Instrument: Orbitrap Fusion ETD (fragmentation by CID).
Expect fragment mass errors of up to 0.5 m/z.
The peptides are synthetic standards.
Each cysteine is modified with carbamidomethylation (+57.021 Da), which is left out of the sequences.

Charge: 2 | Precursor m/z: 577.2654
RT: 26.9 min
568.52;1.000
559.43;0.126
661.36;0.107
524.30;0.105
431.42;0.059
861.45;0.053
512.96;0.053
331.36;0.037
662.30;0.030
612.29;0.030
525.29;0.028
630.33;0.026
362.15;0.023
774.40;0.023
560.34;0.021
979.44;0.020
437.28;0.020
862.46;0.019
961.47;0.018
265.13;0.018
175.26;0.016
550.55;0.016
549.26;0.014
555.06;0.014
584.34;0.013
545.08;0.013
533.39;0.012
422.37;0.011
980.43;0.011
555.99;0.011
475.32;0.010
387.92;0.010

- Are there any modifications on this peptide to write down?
  No reportable modification.

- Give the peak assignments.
  y3 = 437.28; y4 = 524.30; y5 = 661.36; y5++ = 331.36; y6 = 774.40; y7 = 861.45; y7++ = 431.42; y8++ = 512.96; b5 = 630.33; b8 = 979.44; b3-H2O = 362.15; b5-H2O = 612.29; b8-H2O = 961.47; a2 = 265.13; precursor-H2O++ = 568.52; y4 isotope = 525.29; y5 isotope = 662.30; y7 isotope = 862.46; b8 isotope = 980.43

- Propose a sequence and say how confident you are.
  EYSLHSFDR [0.99]

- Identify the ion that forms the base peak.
  The signal at m/z 568.52 is annotated precursor-H2O++: the whole peptide after loss of water.

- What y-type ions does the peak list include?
  y3, y4, y5, y6, y7 and y8.

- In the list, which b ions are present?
  b5 and b8.

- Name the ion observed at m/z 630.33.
  Ion: b5. m/z: 630.33. Corresponds to the first 5 residues (EYSLH), charge 1+.